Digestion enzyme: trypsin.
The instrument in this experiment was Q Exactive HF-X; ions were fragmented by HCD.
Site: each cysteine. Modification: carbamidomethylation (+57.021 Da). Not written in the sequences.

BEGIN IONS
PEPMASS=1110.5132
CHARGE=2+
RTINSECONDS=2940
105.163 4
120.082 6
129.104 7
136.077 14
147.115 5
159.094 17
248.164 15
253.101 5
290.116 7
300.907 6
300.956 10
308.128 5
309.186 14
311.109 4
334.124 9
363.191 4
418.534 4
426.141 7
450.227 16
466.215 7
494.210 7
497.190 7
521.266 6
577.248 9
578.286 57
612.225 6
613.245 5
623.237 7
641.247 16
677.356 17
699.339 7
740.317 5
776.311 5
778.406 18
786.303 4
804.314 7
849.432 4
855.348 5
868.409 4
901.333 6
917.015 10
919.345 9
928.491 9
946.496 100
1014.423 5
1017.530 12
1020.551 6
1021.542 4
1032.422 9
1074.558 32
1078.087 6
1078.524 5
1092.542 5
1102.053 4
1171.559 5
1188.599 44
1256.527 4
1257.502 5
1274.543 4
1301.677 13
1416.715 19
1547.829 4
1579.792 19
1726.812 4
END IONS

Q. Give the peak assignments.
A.
147.12 y1
248.16 y2
363.19 y3
450.23 y4
521.27 y5
578.29 y6
677.36 y7
778.41 y8
849.43 y9
946.50 y10
1017.53 y11
1074.56 y12
1188.60 y13
1301.68 y14
1416.72 y15
1579.79 y16
1726.81 y17
308.13 b3
494.21 b4
641.25 b5
804.31 b6
919.35 b7
1032.42 b8
1274.54 b11
129.10 y1-H2O
928.49 y10-H2O
290.12 b3-H2O
577.25 b5-CH4SO
623.24 b5-H2O
740.32 b6-CH4SO
786.30 b6-H2O
855.35 b7-CH4SO
901.33 b7-H2O
1014.42 b8-H2O
1256.53 b11-H2O
1257.50 b11-NH3
466.22 a4
311.11 internal M[+15.9949]Y
334.12 internal WM[+15.9949]
426.14 internal M[+15.9949]YD
497.19 internal YWM[+15.9949]
136.08 imm(Y)
159.09 imm(W)

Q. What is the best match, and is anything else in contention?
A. GSYWM[+15.9949]YDINGAPATVGASDTK [99%]

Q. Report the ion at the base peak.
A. The ion y10 gives the peak at m/z 946.496; it corresponds to the last 10 residues (PATVGASDTK), charge 1+.

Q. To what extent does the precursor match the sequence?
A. That is an error of +12.5 ppm, since the calculated m/z is 1110.4993.

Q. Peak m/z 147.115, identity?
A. That peak, m/z 147.115, is y1: the last residue (K), charge 1+.